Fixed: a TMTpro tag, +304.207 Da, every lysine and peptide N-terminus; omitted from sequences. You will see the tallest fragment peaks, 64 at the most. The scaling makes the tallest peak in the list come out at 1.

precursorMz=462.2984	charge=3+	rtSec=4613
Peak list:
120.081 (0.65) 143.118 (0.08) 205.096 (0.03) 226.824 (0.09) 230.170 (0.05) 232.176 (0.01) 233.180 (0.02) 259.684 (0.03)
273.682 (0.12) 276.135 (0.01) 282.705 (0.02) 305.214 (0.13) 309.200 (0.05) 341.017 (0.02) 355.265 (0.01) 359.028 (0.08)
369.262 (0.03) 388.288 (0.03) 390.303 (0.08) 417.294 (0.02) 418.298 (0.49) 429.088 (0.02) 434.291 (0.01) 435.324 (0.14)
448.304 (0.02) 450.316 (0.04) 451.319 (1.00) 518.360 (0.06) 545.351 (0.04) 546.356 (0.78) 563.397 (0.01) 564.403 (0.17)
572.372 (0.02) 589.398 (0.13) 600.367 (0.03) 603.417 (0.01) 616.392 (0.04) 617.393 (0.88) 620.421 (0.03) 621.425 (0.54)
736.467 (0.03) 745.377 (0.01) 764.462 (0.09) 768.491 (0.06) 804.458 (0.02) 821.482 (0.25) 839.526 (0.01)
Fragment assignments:
m/z 451.319: y1
m/z 564.403: y2
m/z 282.705: y2^2
m/z 621.425: y3
m/z 768.491: y4
m/z 839.526: y5
m/z 418.298: b1
m/z 546.356: b2
m/z 617.393: b3
m/z 764.462: b4
m/z 821.482: b5
m/z 434.291: y1-NH3
m/z 603.417: y3-H2O
m/z 600.367: b3-NH3
m/z 804.458: b5-NH3
m/z 390.303: a1
m/z 518.360: a2
m/z 589.398: a3
m/z 736.467: a4
m/z 205.096: FG internal
m/z 276.135: AFG internal
m/z 120.081: imm. F
m/z 305.214: intact tag
Suggested sequence: LQAFGLK (prob. 99%)
Mods: only the fixed ones | Elemental formula: C53[13C]14H111N11[15N]4O15 | Calculated monoisotopic mass: 1383.8735 Da | Precursor mass error: -0.1 ppm | Share of listed intensity explained: 84% | Protein's organism: Bdellovibrio bacteriovorus | Neutral mass: 1383.873 Da | Residues whose order the peaks leave open: none

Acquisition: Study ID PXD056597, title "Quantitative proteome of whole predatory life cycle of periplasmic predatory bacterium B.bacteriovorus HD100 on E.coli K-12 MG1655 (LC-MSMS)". Organism(s): Bdellovibrio bacteriovorus HD100. Experimental condition: strain: HD100 and K-12 MG1655; material: cell pellet; genotype: wild type; medium: Ca/HEPES buffer. Proteins were cut into peptides with trypsin. Instrument used: Orbitrap Fusion Lumos.